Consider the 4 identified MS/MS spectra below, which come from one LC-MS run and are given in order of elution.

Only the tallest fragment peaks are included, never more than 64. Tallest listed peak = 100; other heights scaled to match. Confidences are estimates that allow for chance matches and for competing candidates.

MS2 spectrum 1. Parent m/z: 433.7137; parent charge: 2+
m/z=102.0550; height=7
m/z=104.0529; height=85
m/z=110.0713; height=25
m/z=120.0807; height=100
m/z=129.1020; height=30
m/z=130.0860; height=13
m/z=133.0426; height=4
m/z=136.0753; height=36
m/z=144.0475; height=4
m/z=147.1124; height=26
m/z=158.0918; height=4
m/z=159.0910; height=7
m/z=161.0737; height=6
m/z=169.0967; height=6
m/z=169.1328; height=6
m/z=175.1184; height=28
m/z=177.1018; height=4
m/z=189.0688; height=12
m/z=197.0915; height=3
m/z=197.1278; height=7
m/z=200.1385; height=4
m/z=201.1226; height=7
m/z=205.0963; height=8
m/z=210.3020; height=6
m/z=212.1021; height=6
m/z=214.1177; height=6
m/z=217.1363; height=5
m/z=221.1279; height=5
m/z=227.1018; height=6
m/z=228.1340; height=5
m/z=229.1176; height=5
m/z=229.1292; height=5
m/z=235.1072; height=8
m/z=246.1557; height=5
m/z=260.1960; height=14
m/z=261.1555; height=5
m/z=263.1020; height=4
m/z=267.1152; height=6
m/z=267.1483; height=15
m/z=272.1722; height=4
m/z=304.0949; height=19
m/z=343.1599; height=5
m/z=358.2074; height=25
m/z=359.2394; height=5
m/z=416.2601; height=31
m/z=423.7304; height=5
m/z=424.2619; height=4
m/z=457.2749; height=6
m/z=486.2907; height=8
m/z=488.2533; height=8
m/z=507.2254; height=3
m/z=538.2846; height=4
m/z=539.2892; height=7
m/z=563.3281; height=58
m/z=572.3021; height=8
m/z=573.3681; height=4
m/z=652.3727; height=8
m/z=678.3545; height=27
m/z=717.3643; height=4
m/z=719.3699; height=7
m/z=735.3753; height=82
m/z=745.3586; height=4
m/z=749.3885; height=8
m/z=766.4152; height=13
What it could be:
#1 MGDFGLAR | 99%
Monoisotopic mass: 865.4116 Da; Bond coverage: 7 of 7; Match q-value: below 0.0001
Fragment annotation:
m/z=102.0550; height=7; assignment=unknown
m/z=104.0529; height=85; assignment=imm. M
m/z=110.0713; height=25; assignment=unknown
m/z=120.0807; height=100; assignment=imm. F
m/z=129.1020; height=30; assignment=unknown
m/z=130.0860; height=13; assignment=unknown
m/z=133.0426; height=4; assignment=unknown
m/z=136.0753; height=36; assignment=unknown
m/z=144.0475; height=4; assignment=unknown
m/z=147.1124; height=26; assignment=unknown
m/z=158.0918; height=4; assignment=y1-NH3
m/z=159.0910; height=7; assignment=unknown
m/z=161.0737; height=6; assignment=a2
m/z=169.0967; height=6; assignment=unknown
m/z=169.1328; height=6; assignment=unknown
m/z=175.1184; height=28; assignment=y1
m/z=177.1018; height=4; assignment=FG-CO internal
m/z=189.0688; height=12; assignment=b2
m/z=197.0915; height=3; assignment=unknown
m/z=197.1278; height=7; assignment=unknown
m/z=200.1385; height=4; assignment=unknown
m/z=201.1226; height=7; assignment=unknown
m/z=205.0963; height=8; assignment=FG internal
m/z=210.3020; height=6; assignment=unknown
m/z=212.1021; height=6; assignment=unknown
m/z=214.1177; height=6; assignment=unknown
m/z=217.1363; height=5; assignment=unknown
m/z=221.1279; height=5; assignment=unknown
m/z=227.1018; height=6; assignment=unknown
m/z=228.1340; height=5; assignment=unknown
m/z=229.1176; height=5; assignment=unknown
m/z=229.1292; height=5; assignment=y2-NH3
m/z=235.1072; height=8; assignment=DF-CO internal
m/z=246.1557; height=5; assignment=y2
m/z=260.1960; height=14; assignment=unknown
m/z=261.1555; height=5; assignment=unknown
m/z=263.1020; height=4; assignment=DF internal
m/z=267.1152; height=6; assignment=unknown
m/z=267.1483; height=15; assignment=unknown
m/z=272.1722; height=4; assignment=unknown
m/z=304.0949; height=19; assignment=b3
m/z=343.1599; height=5; assignment=unknown
m/z=358.2074; height=25; assignment=unknown
m/z=359.2394; height=5; assignment=y3
m/z=416.2601; height=31; assignment=y4
m/z=423.7304; height=5; assignment=unknown
m/z=424.2619; height=4; assignment=unknown
m/z=457.2749; height=6; assignment=unknown
m/z=486.2907; height=8; assignment=unknown
m/z=488.2533; height=8; assignment=unknown
m/z=507.2254; height=3; assignment=unknown
m/z=538.2846; height=4; assignment=unknown
m/z=539.2892; height=7; assignment=unknown
m/z=563.3281; height=58; assignment=y5
m/z=572.3021; height=8; assignment=unknown
m/z=573.3681; height=4; assignment=unknown
m/z=652.3727; height=8; assignment=unknown
m/z=678.3545; height=27; assignment=y6
m/z=717.3643; height=4; assignment=y7-H2O
m/z=719.3699; height=7; assignment=unknown
m/z=735.3753; height=82; assignment=y7
m/z=745.3586; height=4; assignment=unknown
m/z=749.3885; height=8; assignment=unknown
m/z=766.4152; height=13; assignment=unknown

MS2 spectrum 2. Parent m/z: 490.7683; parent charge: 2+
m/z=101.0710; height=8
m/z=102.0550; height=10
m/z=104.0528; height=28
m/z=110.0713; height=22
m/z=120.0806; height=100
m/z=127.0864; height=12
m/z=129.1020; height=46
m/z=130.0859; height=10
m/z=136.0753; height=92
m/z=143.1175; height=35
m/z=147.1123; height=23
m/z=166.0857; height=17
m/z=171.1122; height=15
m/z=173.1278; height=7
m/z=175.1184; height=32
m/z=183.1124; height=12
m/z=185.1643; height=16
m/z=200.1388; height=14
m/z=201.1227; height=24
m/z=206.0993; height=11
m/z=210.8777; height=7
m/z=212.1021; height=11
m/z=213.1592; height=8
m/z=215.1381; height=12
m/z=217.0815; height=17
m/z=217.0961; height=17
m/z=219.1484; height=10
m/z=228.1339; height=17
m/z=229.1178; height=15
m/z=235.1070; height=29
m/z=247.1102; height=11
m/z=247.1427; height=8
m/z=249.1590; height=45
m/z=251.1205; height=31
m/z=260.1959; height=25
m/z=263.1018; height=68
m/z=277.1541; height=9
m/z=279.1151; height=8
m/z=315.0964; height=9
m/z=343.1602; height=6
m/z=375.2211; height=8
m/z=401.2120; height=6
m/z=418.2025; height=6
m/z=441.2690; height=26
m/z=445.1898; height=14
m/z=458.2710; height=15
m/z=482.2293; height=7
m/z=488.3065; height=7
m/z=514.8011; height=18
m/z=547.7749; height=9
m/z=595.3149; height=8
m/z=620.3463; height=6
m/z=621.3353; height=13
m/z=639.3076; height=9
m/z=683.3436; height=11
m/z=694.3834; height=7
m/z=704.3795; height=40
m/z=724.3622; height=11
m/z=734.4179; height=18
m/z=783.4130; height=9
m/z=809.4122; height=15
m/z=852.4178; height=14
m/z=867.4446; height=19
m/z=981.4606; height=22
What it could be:
#1 LYSEIDIK | 99%
Monoisotopic mass: 979.5226 Da; Bond coverage: 6 of 7; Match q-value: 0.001
Fragment annotation:
m/z=101.0710; height=8; assignment=unknown
m/z=102.0550; height=10; assignment=imm. E
m/z=104.0528; height=28; assignment=unknown
m/z=110.0713; height=22; assignment=unknown
m/z=120.0806; height=100; assignment=unknown
m/z=127.0864; height=12; assignment=unknown
m/z=129.1020; height=46; assignment=y1-H2O
m/z=130.0859; height=10; assignment=y1-NH3
m/z=136.0753; height=92; assignment=imm. Y
m/z=143.1175; height=35; assignment=unknown
m/z=147.1123; height=23; assignment=y1
m/z=166.0857; height=17; assignment=unknown
m/z=171.1122; height=15; assignment=unknown
m/z=173.1278; height=7; assignment=unknown
m/z=175.1184; height=32; assignment=unknown
m/z=183.1124; height=12; assignment=unknown
m/z=185.1643; height=16; assignment=unknown
m/z=200.1388; height=14; assignment=unknown
m/z=201.1227; height=24; assignment=unknown
m/z=206.0993; height=11; assignment=unknown
m/z=210.8777; height=7; assignment=unknown
m/z=212.1021; height=11; assignment=unknown
m/z=213.1592; height=8; assignment=unknown
m/z=215.1381; height=12; assignment=unknown
m/z=217.0815; height=17; assignment=unknown
m/z=217.0961; height=17; assignment=unknown
m/z=219.1484; height=10; assignment=unknown
m/z=228.1339; height=17; assignment=unknown
m/z=229.1178; height=15; assignment=unknown
m/z=235.1070; height=29; assignment=unknown
m/z=247.1102; height=11; assignment=unknown
m/z=247.1427; height=8; assignment=unknown
m/z=249.1590; height=45; assignment=a2
m/z=251.1205; height=31; assignment=unknown
m/z=260.1959; height=25; assignment=y2
m/z=263.1018; height=68; assignment=unknown
m/z=277.1541; height=9; assignment=b2
m/z=279.1151; height=8; assignment=unknown
m/z=315.0964; height=9; assignment=unknown
m/z=343.1602; height=6; assignment=unknown
m/z=375.2211; height=8; assignment=y3
m/z=401.2120; height=6; assignment=unknown
m/z=418.2025; height=6; assignment=unknown
m/z=441.2690; height=26; assignment=unknown
m/z=445.1898; height=14; assignment=SEID internal
m/z=458.2710; height=15; assignment=unknown
m/z=482.2293; height=7; assignment=unknown
m/z=488.3065; height=7; assignment=y4
m/z=514.8011; height=18; assignment=unknown
m/z=547.7749; height=9; assignment=unknown
m/z=595.3149; height=8; assignment=unknown
m/z=620.3463; height=6; assignment=unknown
m/z=621.3353; height=13; assignment=unknown
m/z=639.3076; height=9; assignment=unknown
m/z=683.3436; height=11; assignment=unknown
m/z=694.3834; height=7; assignment=unknown
m/z=704.3795; height=40; assignment=y6
m/z=724.3622; height=11; assignment=unknown
m/z=734.4179; height=18; assignment=unknown
m/z=783.4130; height=9; assignment=unknown
m/z=809.4122; height=15; assignment=unknown
m/z=852.4178; height=14; assignment=unknown
m/z=867.4446; height=19; assignment=y7
m/z=981.4606; height=22; assignment=unknown

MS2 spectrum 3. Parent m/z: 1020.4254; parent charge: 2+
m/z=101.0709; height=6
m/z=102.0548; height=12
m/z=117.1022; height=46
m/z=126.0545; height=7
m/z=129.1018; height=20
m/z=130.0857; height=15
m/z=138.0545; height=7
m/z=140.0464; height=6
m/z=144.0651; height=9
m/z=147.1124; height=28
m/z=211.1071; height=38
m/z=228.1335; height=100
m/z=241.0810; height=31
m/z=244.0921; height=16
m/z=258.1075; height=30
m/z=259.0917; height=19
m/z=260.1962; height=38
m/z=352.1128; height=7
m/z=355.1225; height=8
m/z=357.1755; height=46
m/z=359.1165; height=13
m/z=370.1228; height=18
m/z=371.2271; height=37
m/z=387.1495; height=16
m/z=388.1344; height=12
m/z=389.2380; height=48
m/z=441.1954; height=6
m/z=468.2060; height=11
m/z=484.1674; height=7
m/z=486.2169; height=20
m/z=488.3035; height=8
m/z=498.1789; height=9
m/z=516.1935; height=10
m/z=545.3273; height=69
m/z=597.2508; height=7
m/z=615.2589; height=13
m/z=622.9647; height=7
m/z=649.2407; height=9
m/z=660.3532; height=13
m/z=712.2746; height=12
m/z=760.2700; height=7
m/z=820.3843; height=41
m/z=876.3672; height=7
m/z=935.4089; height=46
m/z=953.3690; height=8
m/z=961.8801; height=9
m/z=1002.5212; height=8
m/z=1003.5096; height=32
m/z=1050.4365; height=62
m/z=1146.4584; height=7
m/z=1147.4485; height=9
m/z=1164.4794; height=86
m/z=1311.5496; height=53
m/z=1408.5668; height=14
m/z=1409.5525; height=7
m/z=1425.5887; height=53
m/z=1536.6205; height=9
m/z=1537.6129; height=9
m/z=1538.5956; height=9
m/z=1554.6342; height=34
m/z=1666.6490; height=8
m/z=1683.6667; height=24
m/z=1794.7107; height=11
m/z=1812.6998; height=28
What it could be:
#1 VQEEENFNDDC(cam)DGVELK | 99%
Monoisotopic mass: 2038.8426 Da; Bond coverage: 15 of 16; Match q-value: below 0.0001
Fragment annotation:
m/z=101.0709; height=6; assignment=imm. Q
m/z=102.0548; height=12; assignment=imm. E
m/z=117.1022; height=46; assignment=unknown
m/z=126.0545; height=7; assignment=unknown
m/z=129.1018; height=20; assignment=y1-H2O
m/z=130.0857; height=15; assignment=y1-NH3
m/z=138.0545; height=7; assignment=unknown
m/z=140.0464; height=6; assignment=unknown
m/z=144.0651; height=9; assignment=unknown
m/z=147.1124; height=28; assignment=y1
m/z=211.1071; height=38; assignment=b2-NH3
m/z=228.1335; height=100; assignment=b2
m/z=241.0810; height=31; assignment=EE-H2O internal
m/z=244.0921; height=16; assignment=EN internal
m/z=258.1075; height=30; assignment=QE internal
m/z=259.0917; height=19; assignment=EE internal
m/z=260.1962; height=38; assignment=y2
m/z=352.1128; height=7; assignment=unknown
m/z=355.1225; height=8; assignment=unknown
m/z=357.1755; height=46; assignment=b3
m/z=359.1165; height=13; assignment=unknown
m/z=370.1228; height=18; assignment=EEE-H2O internal
m/z=371.2271; height=37; assignment=y3-H2O
m/z=387.1495; height=16; assignment=QEE internal
m/z=388.1344; height=12; assignment=EEE internal
m/z=389.2380; height=48; assignment=y3
m/z=441.1954; height=6; assignment=unknown
m/z=468.2060; height=11; assignment=y8++
m/z=484.1674; height=7; assignment=unknown
m/z=486.2169; height=20; assignment=b4
m/z=488.3035; height=8; assignment=y4
m/z=498.1789; height=9; assignment=unknown
m/z=516.1935; height=10; assignment=QEEE internal
m/z=545.3273; height=69; assignment=y5
m/z=597.2508; height=7; assignment=b5-H2O
m/z=615.2589; height=13; assignment=b5
m/z=622.9647; height=7; assignment=unknown
m/z=649.2407; height=9; assignment=unknown
m/z=660.3532; height=13; assignment=y6
m/z=712.2746; height=12; assignment=b6-NH3
m/z=760.2700; height=7; assignment=unknown
m/z=820.3843; height=41; assignment=y7
m/z=876.3672; height=7; assignment=b7
m/z=935.4089; height=46; assignment=y8
m/z=953.3690; height=8; assignment=unknown
m/z=961.8801; height=9; assignment=y16-H2O++
m/z=1002.5212; height=8; assignment=unknown
m/z=1003.5096; height=32; assignment=unknown
m/z=1050.4365; height=62; assignment=y9
m/z=1146.4584; height=7; assignment=y10-H2O
m/z=1147.4485; height=9; assignment=y10-NH3
m/z=1164.4794; height=86; assignment=y10
m/z=1311.5496; height=53; assignment=y11
m/z=1408.5668; height=14; assignment=y12-NH3
m/z=1409.5525; height=7; assignment=unknown
m/z=1425.5887; height=53; assignment=y12
m/z=1536.6205; height=9; assignment=y13-H2O
m/z=1537.6129; height=9; assignment=y13-NH3
m/z=1538.5956; height=9; assignment=unknown
m/z=1554.6342; height=34; assignment=y13
m/z=1666.6490; height=8; assignment=y14-NH3
m/z=1683.6667; height=24; assignment=y14
m/z=1794.7107; height=11; assignment=y15-H2O
m/z=1812.6998; height=28; assignment=y15

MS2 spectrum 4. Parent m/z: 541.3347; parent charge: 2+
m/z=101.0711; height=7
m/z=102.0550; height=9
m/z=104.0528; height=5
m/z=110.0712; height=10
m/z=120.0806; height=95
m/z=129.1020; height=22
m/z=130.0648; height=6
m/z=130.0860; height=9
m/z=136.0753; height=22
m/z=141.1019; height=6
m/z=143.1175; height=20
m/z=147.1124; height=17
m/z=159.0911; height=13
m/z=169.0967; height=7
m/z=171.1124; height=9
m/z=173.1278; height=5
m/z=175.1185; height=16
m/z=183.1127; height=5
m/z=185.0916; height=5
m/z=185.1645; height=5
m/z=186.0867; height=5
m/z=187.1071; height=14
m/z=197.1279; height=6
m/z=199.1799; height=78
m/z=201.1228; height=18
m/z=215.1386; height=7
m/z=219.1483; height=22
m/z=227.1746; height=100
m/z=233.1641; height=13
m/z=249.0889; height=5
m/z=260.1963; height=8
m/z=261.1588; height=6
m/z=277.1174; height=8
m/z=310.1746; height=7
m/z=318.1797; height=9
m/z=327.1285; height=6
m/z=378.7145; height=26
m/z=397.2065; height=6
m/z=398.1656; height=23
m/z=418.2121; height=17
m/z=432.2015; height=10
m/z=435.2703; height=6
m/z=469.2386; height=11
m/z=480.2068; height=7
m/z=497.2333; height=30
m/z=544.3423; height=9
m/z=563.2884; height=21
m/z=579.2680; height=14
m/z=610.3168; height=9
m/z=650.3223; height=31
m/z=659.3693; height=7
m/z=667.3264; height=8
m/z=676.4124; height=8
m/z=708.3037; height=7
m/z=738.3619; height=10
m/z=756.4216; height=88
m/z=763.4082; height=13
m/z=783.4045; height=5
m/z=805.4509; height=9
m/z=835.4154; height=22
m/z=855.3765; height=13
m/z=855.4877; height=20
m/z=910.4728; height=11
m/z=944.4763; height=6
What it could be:
#1 LLVPDNAVIK | 99%
Monoisotopic mass: 1080.6543 Da; Bond coverage: 6 of 9; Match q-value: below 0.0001
Fragment annotation:
m/z=101.0711; height=7; assignment=unknown
m/z=102.0550; height=9; assignment=unknown
m/z=104.0528; height=5; assignment=unknown
m/z=110.0712; height=10; assignment=unknown
m/z=120.0806; height=95; assignment=unknown
m/z=129.1020; height=22; assignment=y1-H2O
m/z=130.0648; height=6; assignment=unknown
m/z=130.0860; height=9; assignment=y1-NH3
m/z=136.0753; height=22; assignment=unknown
m/z=141.1019; height=6; assignment=unknown
m/z=143.1175; height=20; assignment=unknown
m/z=147.1124; height=17; assignment=y1
m/z=159.0911; height=13; assignment=unknown
m/z=169.0967; height=7; assignment=unknown
m/z=171.1124; height=9; assignment=unknown
m/z=173.1278; height=5; assignment=unknown
m/z=175.1185; height=16; assignment=unknown
m/z=183.1127; height=5; assignment=unknown
m/z=185.0916; height=5; assignment=unknown
m/z=185.1645; height=5; assignment=unknown
m/z=186.0867; height=5; assignment=unknown
m/z=187.1071; height=14; assignment=unknown
m/z=197.1279; height=6; assignment=unknown
m/z=199.1799; height=78; assignment=a2
m/z=201.1228; height=18; assignment=unknown
m/z=215.1386; height=7; assignment=unknown
m/z=219.1483; height=22; assignment=unknown
m/z=227.1746; height=100; assignment=b2
m/z=233.1641; height=13; assignment=unknown
m/z=249.0889; height=5; assignment=unknown
m/z=260.1963; height=8; assignment=y2
m/z=261.1588; height=6; assignment=unknown
m/z=277.1174; height=8; assignment=unknown
m/z=310.1746; height=7; assignment=unknown
m/z=318.1797; height=9; assignment=unknown
m/z=327.1285; height=6; assignment=PDN internal
m/z=378.7145; height=26; assignment=y7++
m/z=397.2065; height=6; assignment=unknown
m/z=398.1656; height=23; assignment=PDNA internal
m/z=418.2121; height=17; assignment=unknown
m/z=432.2015; height=10; assignment=unknown
m/z=435.2703; height=6; assignment=unknown
m/z=469.2386; height=11; assignment=unknown
m/z=480.2068; height=7; assignment=unknown
m/z=497.2333; height=30; assignment=PDNAV internal
m/z=544.3423; height=9; assignment=y5
m/z=563.2884; height=21; assignment=unknown
m/z=579.2680; height=14; assignment=unknown
m/z=610.3168; height=9; assignment=PDNAVI internal
m/z=650.3223; height=31; assignment=unknown
m/z=659.3693; height=7; assignment=y6
m/z=667.3264; height=8; assignment=unknown
m/z=676.4124; height=8; assignment=unknown
m/z=708.3037; height=7; assignment=unknown
m/z=738.3619; height=10; assignment=unknown
m/z=756.4216; height=88; assignment=y7
m/z=763.4082; height=13; assignment=unknown
m/z=783.4045; height=5; assignment=unknown
m/z=805.4509; height=9; assignment=unknown
m/z=835.4154; height=22; assignment=unknown
m/z=855.3765; height=13; assignment=unknown
m/z=855.4877; height=20; assignment=y8
m/z=910.4728; height=11; assignment=unknown
m/z=944.4763; height=6; assignment=unknown

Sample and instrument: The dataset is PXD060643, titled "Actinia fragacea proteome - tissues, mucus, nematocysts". In terms of species, the sample is from Actinia fragacea. Recorded for this sample: material: nematocysts; extract: SDT buffer protein extract, trypsin digest. Proteins were cut into peptides with trypsin. The instrument was Q Exactive HF.